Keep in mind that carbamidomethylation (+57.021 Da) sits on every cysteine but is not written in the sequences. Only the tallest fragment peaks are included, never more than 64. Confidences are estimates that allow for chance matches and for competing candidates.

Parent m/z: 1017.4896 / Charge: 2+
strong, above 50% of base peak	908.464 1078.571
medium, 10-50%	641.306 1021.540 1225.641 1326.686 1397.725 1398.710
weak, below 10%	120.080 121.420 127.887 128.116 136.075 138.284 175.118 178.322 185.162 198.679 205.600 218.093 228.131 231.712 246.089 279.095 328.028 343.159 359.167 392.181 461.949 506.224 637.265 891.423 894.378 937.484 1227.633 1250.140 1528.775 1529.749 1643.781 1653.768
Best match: YDLNMATFGIPGLSFMTR (high, 99%)
Modifications: none | Chemical formula: C92H140N22O26S2 | Monoisotopic mass: 2032.9751 Da | Error: -5.1 ppm | Matched intensity: 73% | Bond coverage: 11 of 17 | Measured neutral mass: 2032.965 Da | Order taken from the database: Y1-D2, P11-L13, S14-T17
Peak assignments:
| m/z | ion |
|---|---|
| 175.118 | y1 |
| 641.306 | y5 |
| 908.464 | y8 |
| 1021.540 | y9 |
| 1078.571 | y10 |
| 1225.641 | y11 |
| 1326.686 | y12 |
| 1397.725 | y13 |
| 1528.775 | y14 |
| 279.095 | b2 |
| 392.181 | b3 |
| 506.224 | b4 |
| 637.265 | b5 |
| 246.089 | internal NM |
| 343.159 | internal DLN |
| 120.080 | imm. F |
| 136.075 | imm. Y |

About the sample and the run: The proteins underwent trypsin digestion. Fragmentation: HCD; instrument: LTQ Orbitrap Elite.